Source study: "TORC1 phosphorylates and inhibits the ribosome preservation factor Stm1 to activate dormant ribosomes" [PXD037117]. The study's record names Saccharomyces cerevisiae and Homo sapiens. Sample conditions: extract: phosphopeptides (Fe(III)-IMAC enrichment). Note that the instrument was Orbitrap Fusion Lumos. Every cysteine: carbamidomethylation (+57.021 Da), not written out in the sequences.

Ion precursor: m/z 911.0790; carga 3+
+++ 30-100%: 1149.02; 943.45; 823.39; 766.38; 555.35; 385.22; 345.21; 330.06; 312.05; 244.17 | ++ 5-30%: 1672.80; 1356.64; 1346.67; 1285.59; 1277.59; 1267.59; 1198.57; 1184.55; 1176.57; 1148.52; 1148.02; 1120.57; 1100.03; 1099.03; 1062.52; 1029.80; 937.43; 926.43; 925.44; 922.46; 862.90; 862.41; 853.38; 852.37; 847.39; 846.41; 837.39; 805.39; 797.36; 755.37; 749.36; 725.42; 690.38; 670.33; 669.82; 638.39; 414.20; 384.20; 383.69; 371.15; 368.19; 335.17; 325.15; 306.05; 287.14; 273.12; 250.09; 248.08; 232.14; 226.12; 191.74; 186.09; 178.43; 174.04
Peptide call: KQQPTGDSTPSGTATNS[Phospho]AVST[Phospho]PLTPK, 0.90; alternatively KQQPTGDSTPSGTATNS[Phospho]AVS[Phospho]TPLTPK, 0.05
The site of the modification is ambiguous.
Modifications: phosphorylation on S17 and phosphorylation on T21; Matched intensity: 50%; Precursor neutral mass: 2730.215 Da
Marked peaks (top candidate): {"226.12": "internal QP", "244.17": "y2", "287.14": "internal ATN", "345.21": "y3", "368.19": "b3-17", "371.15": "internal PTGD", "385.22": "b3", "414.20": "internal PSGTA", "555.35": "y5", "638.39": "y6-98", "669.82": "b14-18^2", "670.33": "b14-18^2 13C", "725.42": "y7-98", "755.37": "b7", "805.39": "y7-18", "823.39": "y7", "922.46": "y8", "925.44": "b9-18", "926.43": "b9-18 13C", "943.45": "b9", "1062.52": "y10-98", "1176.57": "y11-98", "1184.55": "b12", "1267.59": "b13-18", "1285.59": "b13", "1356.64": "b14"}